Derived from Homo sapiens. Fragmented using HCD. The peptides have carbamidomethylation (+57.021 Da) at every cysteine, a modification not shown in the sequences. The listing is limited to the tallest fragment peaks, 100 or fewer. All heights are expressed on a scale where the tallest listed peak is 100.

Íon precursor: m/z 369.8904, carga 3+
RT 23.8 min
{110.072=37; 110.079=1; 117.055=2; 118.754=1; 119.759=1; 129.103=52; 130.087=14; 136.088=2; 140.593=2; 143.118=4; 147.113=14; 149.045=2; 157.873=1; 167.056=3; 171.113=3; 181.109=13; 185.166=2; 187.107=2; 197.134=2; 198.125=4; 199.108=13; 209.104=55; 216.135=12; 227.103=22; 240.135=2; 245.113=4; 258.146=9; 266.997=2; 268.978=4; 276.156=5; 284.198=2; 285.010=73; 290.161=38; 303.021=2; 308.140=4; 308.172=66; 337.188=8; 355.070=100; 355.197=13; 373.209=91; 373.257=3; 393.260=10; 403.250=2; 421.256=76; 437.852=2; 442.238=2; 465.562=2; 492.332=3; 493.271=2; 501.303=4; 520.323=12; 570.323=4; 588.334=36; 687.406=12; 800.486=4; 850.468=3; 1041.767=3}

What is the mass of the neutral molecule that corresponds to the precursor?
A neutral mass of 1106.649 Da follows from (m/z − 1.00728) × 3.

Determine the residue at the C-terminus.
Residue: lysine (K).

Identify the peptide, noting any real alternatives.
HAVLVSKPEK
Conf.: confident
Close rivals: nothing close

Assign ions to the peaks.
* 147.113 = y1
* 276.156 = y2
* 373.209 = y3
* 187.107 = y3++
* 501.303 = y4
* 588.334 = y5
* 687.406 = y6
* 800.486 = y7
* 209.104 = b2
* 308.172 = b3
* 421.256 = b4
* 520.323 = b5
* 129.103 = y1-H2O
* 130.087 = y1-NH3
* 258.146 = y2-H2O
* 355.197 = y3-H2O
* 570.323 = y5-H2O
* 290.161 = b3-H2O
* 403.250 = b4-H2O
* 181.109 = a2
* 393.260 = a4
* 492.332 = a5
* 143.118 = AV-CO internal
* 171.113 = AV internal
* 198.125 = SK-H2O internal
* 199.108 = PE-CO internal
* 216.135 = SK internal
* 227.103 = PE internal
* 284.198 = AVL internal
* 110.072 = H immonium